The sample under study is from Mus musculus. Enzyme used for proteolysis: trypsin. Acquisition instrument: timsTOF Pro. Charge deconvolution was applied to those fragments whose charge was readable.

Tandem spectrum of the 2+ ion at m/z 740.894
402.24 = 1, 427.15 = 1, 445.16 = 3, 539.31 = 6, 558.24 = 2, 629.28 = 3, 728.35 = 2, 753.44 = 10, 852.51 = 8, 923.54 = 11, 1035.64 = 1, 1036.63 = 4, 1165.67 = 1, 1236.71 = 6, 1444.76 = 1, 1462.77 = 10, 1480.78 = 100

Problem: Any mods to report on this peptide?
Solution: Yes, namely hydroxyisobutyrylation on K8.

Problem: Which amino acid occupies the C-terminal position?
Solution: Arginine (R)

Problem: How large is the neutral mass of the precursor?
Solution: Mass (neutral) 1479.773 Da, computed as (m/z − 1.00728) × 2.

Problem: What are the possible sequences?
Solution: EDAELAVK(hib)HNIR (prob. 90%)

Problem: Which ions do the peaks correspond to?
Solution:
402.24	y3
427.15	b4-H2O
445.16	b4
539.31	y4
558.24	b5
629.28	b6
728.35	b7
753.44	y5
852.51	y6
923.54	y7
1036.63	y8
1165.67	y9
1236.71	y10
1480.78	precursor

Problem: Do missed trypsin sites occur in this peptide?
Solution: Missed sites: 0.